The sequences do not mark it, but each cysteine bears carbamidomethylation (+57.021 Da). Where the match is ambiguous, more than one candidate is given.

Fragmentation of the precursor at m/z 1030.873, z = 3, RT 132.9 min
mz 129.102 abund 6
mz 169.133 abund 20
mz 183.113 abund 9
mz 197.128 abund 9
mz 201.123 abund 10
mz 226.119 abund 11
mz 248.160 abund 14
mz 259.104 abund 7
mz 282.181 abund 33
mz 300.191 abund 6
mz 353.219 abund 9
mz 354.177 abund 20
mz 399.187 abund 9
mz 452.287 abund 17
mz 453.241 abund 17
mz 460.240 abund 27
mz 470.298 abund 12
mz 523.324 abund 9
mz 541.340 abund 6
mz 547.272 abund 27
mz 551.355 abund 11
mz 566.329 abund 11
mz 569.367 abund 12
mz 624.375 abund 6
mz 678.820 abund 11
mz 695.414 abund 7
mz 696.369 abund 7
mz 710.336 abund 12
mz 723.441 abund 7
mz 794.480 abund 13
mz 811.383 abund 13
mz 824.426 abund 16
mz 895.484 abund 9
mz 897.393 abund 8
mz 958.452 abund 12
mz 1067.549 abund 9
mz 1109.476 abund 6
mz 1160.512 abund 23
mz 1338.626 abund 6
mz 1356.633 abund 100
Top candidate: VTVLGVATAPQQVLSNGVPVSN[Deamidated]FTYSPDTK
Probability correct: 85%
Modifications: deamidation on N22; Elemental formula: C138H220N34O46; Calculated mass: 3089.5921 Da; Matched intensity: 83%; Backbone bonds with an ion: 12 of 29
Ions assigned:
ion	m/z
y1-H2O	129.102
VP-CO internal	169.133
b2-H2O	183.113
VP internal	197.128
b2	201.123
PQ internal	226.119
y2	248.160
SNG internal	259.104
b3-H2O	282.181
b3	300.191
GVPV internal	353.219
PQQ internal	354.177
PVSN[Deamidated] internal	399.187
b5-H2O	452.287
y4	460.240
b5	470.298
y5	547.272
b6-H2O	551.355
PQQVL internal	566.329
b6	569.367
y12++	678.820
y6	710.336
b8-H2O	723.441
b9-H2O	794.480
y7	811.383
y8	958.452
y10	1160.512
y12-H2O	1338.626
y12	1356.633

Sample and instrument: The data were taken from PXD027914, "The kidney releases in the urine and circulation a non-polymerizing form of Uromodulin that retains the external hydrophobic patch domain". In terms of species, the sample is from Homo sapiens. Recorded for this sample: material: urine; method: Orbitrap Exploris 480, FAIMS 3 compensation voltages, 180 min gradient. Protease used: trypsin. Precursors were fragmented using HCD.